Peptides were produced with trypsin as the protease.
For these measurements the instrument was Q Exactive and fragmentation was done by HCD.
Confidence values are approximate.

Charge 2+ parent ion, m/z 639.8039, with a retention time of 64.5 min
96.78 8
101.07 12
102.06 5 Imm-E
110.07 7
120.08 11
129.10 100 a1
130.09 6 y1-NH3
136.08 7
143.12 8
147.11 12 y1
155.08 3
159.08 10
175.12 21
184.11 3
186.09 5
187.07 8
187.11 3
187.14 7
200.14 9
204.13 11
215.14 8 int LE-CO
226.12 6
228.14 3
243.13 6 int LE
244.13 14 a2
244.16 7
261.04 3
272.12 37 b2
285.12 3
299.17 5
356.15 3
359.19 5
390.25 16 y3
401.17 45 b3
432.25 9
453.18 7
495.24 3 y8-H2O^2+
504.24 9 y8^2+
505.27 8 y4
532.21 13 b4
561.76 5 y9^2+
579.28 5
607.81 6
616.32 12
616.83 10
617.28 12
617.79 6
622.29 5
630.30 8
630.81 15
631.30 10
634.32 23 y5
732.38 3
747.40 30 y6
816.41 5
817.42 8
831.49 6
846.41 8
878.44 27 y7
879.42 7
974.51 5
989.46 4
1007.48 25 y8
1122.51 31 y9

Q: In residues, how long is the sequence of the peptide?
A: It has 10 residues.

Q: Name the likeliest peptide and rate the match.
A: [+57.0215]-VDEMLEDSRK
Estimated confidence: 0.90

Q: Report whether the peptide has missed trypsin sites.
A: n = 1; after R9.

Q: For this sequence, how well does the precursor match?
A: Since the calculated m/z is 639.8034, the error works out to +0.8 ppm.

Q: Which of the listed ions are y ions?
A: y1, y3, y4, y5, y6, y7, y8 and y9.